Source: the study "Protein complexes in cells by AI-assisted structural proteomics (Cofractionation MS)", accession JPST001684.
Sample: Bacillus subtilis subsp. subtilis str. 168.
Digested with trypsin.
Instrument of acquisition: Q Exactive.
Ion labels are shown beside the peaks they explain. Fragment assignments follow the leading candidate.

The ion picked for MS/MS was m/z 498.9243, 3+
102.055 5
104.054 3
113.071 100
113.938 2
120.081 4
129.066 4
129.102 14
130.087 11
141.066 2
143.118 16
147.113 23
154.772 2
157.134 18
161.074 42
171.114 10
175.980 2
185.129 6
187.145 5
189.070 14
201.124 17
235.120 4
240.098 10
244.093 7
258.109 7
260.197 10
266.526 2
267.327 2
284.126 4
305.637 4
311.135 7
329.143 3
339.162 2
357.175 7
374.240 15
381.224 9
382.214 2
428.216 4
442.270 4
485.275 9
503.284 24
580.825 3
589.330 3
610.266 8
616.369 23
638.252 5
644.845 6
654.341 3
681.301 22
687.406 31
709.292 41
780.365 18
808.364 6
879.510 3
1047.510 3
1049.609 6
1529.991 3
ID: unidentified